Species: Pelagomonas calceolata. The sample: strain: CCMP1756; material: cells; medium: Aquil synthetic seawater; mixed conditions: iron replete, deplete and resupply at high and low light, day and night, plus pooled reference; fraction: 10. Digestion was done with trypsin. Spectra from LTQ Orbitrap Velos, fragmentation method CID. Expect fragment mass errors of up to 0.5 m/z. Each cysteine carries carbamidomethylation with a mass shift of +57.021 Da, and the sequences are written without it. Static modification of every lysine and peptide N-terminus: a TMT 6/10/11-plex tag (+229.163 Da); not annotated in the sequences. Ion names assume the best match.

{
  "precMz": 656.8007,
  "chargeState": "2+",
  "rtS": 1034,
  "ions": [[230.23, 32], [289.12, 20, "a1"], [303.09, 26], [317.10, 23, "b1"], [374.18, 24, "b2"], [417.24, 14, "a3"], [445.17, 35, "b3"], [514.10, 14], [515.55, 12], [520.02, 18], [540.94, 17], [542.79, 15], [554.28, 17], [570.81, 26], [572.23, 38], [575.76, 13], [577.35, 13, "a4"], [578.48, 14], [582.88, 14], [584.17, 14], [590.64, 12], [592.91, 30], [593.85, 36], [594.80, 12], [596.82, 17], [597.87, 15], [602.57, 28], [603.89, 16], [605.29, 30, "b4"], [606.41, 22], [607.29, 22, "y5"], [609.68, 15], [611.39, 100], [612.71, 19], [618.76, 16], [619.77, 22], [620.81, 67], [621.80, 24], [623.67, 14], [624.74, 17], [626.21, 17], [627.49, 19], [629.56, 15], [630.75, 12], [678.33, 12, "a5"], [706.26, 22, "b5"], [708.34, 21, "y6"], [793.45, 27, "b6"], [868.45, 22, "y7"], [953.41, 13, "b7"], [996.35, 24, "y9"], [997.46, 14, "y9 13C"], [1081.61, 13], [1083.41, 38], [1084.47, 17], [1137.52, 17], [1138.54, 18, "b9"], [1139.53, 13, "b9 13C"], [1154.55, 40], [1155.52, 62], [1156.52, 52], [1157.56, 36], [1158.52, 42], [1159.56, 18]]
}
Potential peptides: {"SGACTSCQGR": "99%"}
PTMs: only the fixed ones | Formula: C46[13C]4H86N17[15N]O19S2 | Monoisotopic mass: 1311.5863 Da | Mass error: +0.4 ppm | Explained intensity: 24% | Backbone bonds with an ion: 8 of 9 | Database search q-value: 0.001 | Observed mass: 1311.587 Da | Order not fixed by the main ion series: Q8-G9